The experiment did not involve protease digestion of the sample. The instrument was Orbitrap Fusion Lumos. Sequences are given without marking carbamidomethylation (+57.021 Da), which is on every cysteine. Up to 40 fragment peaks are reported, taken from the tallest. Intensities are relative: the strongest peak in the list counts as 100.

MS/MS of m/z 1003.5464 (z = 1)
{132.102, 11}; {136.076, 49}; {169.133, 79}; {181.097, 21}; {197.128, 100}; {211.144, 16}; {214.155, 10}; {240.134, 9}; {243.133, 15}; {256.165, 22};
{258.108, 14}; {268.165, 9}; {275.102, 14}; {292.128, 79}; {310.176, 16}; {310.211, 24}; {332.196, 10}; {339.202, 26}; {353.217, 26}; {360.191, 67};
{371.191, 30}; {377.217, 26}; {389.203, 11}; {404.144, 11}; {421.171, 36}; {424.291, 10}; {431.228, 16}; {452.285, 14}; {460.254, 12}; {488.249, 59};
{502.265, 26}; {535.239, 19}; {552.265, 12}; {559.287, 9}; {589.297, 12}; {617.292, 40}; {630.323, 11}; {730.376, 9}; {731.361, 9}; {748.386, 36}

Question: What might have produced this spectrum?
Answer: AALPVYQEL
Posterior probability: 99%

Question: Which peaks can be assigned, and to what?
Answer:
132.102 → y1
136.076 → immonium Y
243.133 → y2-H2O
256.165 → b3
310.211 → LPV internal
353.217 → b4
360.191 → PVY internal
371.191 → y3-H2O
389.203 → y3
421.171 → YQE internal
424.291 → a5
452.285 → b5
488.249 → PVYQ internal
535.239 → y4-NH3
552.265 → y4
617.292 → PVYQE internal
730.376 → y6-H2O
731.361 → y6-NH3
748.386 → y6

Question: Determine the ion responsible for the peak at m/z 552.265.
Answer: The m/z 552.265 peak is y4, meaning the last 4 residues (YQEL), charge 1+.

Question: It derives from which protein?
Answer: Integrin beta-7 (ITGB7, P26010, Homo sapiens), residues 351 to 359.

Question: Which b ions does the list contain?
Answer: b3, b4 and b5.

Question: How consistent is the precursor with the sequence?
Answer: The calculated m/z is 1003.5459, so the error is +0.5 ppm.